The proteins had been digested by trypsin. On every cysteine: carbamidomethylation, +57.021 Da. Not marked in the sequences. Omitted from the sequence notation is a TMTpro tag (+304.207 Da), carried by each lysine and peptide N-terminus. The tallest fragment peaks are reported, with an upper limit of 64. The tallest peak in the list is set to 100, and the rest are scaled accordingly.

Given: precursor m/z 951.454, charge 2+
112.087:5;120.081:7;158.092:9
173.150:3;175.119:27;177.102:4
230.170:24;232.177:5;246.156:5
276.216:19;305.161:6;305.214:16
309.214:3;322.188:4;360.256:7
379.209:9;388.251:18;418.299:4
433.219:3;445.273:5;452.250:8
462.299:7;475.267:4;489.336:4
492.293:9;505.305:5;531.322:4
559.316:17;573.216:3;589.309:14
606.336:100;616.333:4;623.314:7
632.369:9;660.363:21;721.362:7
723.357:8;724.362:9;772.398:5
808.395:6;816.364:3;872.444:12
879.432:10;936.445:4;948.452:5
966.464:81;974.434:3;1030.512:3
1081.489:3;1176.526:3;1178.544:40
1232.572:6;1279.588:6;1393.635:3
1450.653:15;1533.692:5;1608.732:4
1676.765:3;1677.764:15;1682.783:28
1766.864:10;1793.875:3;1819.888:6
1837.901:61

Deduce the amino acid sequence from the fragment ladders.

Converting the precursor at m/z 951.454 (2+) to neutral mass gives 1900.893 Da.

The y-ion series, read from the C-terminus, with a start of 19.018 (water plus a proton):
y1 175.119: +156.101 = R
y2 322.188: +147.069 = F
y3 379.209: +57.021 = G
y4 492.293: +113.084 = L/I
y5 606.336: +114.043 = N
y6 721.362: +115.026 = D
y7 808.395: +87.033 = S
y8 879.432: +71.037 = A
y9 966.464: +87.032 = S
y10 1081.489: +115.025 = D
y11 1178.544: +97.055 = P
y12 1279.588: +101.044 = T
y13 1393.635: +114.047 = N
y14 1450.653: +57.018 = G
Whole peptide (MH+) minus the last y ion: 451.25 = M(+15.99) with the terminal +304.21

In the b series, reading runs from the N-terminus and begins at a proton (1.007):
b1 452.250: +451.243 = M(+15.99) with the terminal +304.21
b3 623.314: +171.064 = maybe G + N; order not shown
b4 724.362: +101.048 = T
b6 936.445: +212.083 = maybe D + P; order not shown

The sequence assigned to this spectrum is M(ox)GNTPDSASDNLGFR, and its computed mass is 1900.891 Da. The mass differences alone cannot distinguish L from I.

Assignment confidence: confident
Assignments:
mz,ion
112.087,R-NH3 immonium
120.081,F immonium
158.092,y1-NH3
175.119,y1
305.161,y2-NH3
305.214,intact tag
322.188,y2
379.209,y3
445.273,b2-CH4SO
452.250,b1
475.267,y4-NH3
492.293,y4
559.316,b3-CH4SO
573.216,internal PDSASD
589.309,y5-NH3
606.336,y5
623.314,b3
660.363,b4-CH4SO
721.362,y6
724.362,b4
808.395,y7
872.444,b6-CH4SO
879.432,y8
936.445,b6
948.452,y9-H2O
966.464,y9
1030.512,b8-CH4SO
1081.489,y10
1178.544,y11
1232.572,b10-CH4SO
1279.588,y12
1393.635,y13
1450.653,y14